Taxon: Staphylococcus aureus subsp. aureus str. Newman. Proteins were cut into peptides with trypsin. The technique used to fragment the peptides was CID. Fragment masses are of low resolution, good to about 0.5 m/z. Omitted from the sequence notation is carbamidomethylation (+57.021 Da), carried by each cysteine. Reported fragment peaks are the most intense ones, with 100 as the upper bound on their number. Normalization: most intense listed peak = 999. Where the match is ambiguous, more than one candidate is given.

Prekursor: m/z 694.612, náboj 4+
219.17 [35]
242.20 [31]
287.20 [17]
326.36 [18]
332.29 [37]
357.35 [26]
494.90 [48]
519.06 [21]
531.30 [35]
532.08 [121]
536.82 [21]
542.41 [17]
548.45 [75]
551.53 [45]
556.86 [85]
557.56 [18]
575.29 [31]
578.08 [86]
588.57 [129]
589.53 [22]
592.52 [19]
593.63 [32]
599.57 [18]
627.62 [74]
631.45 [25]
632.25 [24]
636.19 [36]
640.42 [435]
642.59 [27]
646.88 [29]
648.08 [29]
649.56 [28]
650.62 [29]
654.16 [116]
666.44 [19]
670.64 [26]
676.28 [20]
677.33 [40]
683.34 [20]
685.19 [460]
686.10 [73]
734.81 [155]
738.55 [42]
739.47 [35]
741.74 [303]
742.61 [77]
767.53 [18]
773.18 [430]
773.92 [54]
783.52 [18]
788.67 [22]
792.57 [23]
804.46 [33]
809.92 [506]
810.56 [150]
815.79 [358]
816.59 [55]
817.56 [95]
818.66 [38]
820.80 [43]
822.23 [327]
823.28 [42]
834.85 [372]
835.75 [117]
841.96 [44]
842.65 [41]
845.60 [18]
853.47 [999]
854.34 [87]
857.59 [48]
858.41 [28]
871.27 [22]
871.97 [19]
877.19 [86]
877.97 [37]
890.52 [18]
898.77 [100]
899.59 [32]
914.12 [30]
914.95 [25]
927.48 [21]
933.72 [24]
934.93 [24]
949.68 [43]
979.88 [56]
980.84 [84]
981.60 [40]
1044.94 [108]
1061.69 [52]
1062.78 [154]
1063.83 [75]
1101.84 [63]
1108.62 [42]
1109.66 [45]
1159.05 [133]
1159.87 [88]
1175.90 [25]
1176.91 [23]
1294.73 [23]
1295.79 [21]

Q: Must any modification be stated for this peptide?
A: None.

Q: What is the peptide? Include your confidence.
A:
1. FALQDLEYQWIDVTQHQFKPIR, probability 0.99

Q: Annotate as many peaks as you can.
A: 219.17: b2, 332.29: b3, 556.86: y13+++, 575.29: b5, 578.08: y9++, 654.16: y15+++, 685.19: y11++, 734.81: y17+++, 741.74: y12++, 773.18: y18+++, 815.79: y19+++, 817.56: b7, 818.66: b7 iso1, 834.85: y13++, 877.19: y21+++, 898.77: y14++, 1044.94: y16++, 1108.62: b9, 1159.05: y18++, 1294.73: b10, 1295.79: b10 iso1

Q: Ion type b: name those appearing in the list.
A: b2, b3, b5, b7, b9 and b10.